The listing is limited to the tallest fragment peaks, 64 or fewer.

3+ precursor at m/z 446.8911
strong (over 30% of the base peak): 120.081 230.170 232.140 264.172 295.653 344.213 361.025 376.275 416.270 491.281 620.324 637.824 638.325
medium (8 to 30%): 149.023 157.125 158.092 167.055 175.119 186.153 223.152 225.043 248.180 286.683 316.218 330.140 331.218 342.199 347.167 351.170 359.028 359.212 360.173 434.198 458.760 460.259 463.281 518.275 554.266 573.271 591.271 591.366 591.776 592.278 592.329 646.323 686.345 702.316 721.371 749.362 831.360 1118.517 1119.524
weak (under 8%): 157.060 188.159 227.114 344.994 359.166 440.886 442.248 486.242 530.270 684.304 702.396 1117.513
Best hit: (tmt)-NFEESRDGR [0.99]
Modified residues: a TMT 6/10/11-plex tag on the N-terminus | Explained intensity: 52% | Bonds covered: 7 of 8 | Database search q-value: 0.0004 | Observed mass: 1337.651 Da
Peaks accounted for: 120.081 is Imm-F | 158.092 is y1-NH3 | 175.119 is y1 | 230.170 is cleaved tag | 232.140 is y2 | 295.653 is y5++ | 316.218 is a1 | 330.140 is y3-NH3 | 344.213 is b1 | 347.167 is y3 | 351.170 is y6-H2O++ | 359.166 is int SRD | 360.173 is y6++ | 440.886 is prec-H2O+++ | 463.281 is a2 | 486.242 is y4-NH3 | 491.281 is b2 | 554.266 is b7++ | 573.271 is y5-NH3 | 592.329 is a3 | 620.324 is b3 | 702.316 is y6-NH3 | 721.371 is a4 | 749.362 is b4 | 831.360 is y7-NH3

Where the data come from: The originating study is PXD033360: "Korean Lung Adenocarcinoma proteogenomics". The sample is from Homo sapiens. Sample conditions: material: lung tissue; clinical group: never-smoker lung adenocarcinoma without EGFR or ALK alteration; extract: tryptic peptides, high-pH reversed-phase fraction, global proteome; fraction: 16. Protease: trypsin. MS/MS on Q Exactive, fragmentation by HCD.